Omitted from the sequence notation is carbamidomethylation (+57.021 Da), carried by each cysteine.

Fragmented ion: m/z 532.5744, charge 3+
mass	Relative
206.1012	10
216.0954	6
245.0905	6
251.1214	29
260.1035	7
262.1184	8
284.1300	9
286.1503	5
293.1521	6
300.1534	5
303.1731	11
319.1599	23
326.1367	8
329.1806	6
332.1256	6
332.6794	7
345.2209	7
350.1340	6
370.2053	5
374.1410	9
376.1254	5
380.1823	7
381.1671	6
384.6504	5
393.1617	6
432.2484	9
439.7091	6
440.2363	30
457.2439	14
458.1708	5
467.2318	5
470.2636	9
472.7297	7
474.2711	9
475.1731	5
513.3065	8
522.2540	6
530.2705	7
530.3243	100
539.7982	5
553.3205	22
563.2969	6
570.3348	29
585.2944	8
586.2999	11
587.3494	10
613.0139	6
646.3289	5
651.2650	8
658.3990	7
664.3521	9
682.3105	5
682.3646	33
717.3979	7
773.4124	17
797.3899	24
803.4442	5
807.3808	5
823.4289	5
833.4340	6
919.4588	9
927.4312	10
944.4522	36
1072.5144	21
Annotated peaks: a2 251.1214, y2-NH3 286.1503, y2 303.1731, y5-H2O 2+ 332.6794, b3-NH3 376.1254, b3 393.1617, y3 440.2363, y7 2+ 472.7297, y4 553.3205, y5-H2O 664.3521, y5 682.3646, y6 797.3899, y7-NH3 927.4312, y7 944.4522, y8 1072.5144
First choice: MFNMQFDELHQR - 99%
Mods: none; Chemical formula: C69H102N20O20S2; Monoisotopic mass: 1594.7021 Da; Explained intensity: 35%; Bonds covered: 8 of 11; Neutral mass: 1594.701 Da

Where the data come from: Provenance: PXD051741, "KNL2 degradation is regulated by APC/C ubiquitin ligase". Material from Arabidopsis thaliana was analysed. Conditions of this sample: extract: IgG bead affinity purification, in-gel tryptic digest. Cleavage enzyme: trypsin. MS used: maXis.